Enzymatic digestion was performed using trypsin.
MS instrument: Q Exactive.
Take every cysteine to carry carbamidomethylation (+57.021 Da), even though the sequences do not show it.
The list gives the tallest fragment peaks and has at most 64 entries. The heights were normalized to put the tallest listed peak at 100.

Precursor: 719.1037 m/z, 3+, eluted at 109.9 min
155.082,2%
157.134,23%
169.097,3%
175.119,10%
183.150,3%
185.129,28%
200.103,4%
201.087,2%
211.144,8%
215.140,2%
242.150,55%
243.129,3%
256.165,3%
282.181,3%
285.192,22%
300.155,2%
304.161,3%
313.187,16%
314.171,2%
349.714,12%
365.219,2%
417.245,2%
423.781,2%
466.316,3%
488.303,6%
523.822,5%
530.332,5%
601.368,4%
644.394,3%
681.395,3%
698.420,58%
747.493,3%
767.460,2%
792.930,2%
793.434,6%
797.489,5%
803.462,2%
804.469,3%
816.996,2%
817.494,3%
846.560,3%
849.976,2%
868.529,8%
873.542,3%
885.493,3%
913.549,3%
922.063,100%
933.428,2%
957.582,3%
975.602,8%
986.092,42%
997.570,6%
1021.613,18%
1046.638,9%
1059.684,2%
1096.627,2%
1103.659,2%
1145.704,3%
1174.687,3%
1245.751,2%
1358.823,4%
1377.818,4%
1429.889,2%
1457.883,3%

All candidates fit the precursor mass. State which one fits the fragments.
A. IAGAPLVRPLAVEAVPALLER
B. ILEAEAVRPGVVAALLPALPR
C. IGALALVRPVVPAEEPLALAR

Result: A, IAGAPLVRPLAVEAVPALLER.

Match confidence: very high, 99%
Fragment annotation: 157.134 is a2 | 169.097 is internal AP | 175.119 is y1 | 183.150 is internal PL-CO | 185.129 is b2 | 200.103 is internal AGA | 201.087 is internal EA | 211.144 is internal PL | 242.150 is b3 | 282.181 is internal APL | 285.192 is a4 | 300.155 is internal AVE | 304.161 is y2 | 313.187 is b4 | 349.714 is y6(2+) | 417.245 is y3 | 466.316 is internal PLVR | 530.332 is y4 | 601.368 is y5 | 644.394 is b13(2+) | 681.395 is y6-NH3 | 698.420 is y6 | 767.460 is y14(2+) | 797.489 is y7 | 816.996 is y15(2+) | 817.494 is y15(2+)+i | 868.529 is y8 | 873.542 is y16(2+) | 913.549 is y17-NH3(2+) | 922.063 is y17(2+) | 957.582 is y18(2+) | 986.092 is y19(2+) | 997.570 is y9 | 1021.613 is y20(2+) | 1358.823 is b14 | 1377.818 is y13 | 1429.889 is a15 | 1457.883 is b15